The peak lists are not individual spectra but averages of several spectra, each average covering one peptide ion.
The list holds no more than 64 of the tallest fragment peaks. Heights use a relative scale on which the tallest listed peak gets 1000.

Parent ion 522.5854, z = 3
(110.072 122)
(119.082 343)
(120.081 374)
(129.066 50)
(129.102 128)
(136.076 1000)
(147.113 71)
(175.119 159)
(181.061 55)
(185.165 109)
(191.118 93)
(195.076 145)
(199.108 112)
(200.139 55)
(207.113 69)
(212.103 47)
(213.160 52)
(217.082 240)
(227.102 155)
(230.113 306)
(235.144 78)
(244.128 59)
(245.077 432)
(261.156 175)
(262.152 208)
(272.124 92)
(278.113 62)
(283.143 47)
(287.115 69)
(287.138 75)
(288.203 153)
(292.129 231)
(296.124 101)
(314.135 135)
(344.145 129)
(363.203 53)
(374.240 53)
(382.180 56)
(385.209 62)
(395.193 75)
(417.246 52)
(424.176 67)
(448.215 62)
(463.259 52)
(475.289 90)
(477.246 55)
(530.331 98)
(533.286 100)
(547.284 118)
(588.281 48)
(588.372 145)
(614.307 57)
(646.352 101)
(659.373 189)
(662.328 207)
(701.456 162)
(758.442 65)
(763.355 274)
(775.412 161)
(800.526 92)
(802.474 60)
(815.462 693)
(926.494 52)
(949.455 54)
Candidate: AGYVPESVPLEHHM
Confidence in the match: 99%
PTMs: none | Theoretical neutral mass: 1564.7344 Da | Matched intensity: 26% | Bond coverage: 7 of 13
Peak identities: 110.07 -> imm H; 129.07 -> b2; 136.08 -> imm Y; 287.12 -> y2; 292.13 -> b3; 296.12 -> internal PES-18; 314.14 -> internal PES; 382.18 -> y6^2; 424.18 -> y3; 477.25 -> internal PLEH; 588.28 -> y10^2; 614.31 -> internal PLEHH; 763.36 -> y6; 949.46 -> y8

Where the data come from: The origin of the sample is Escherichia coli. Fragmentation method: HCD.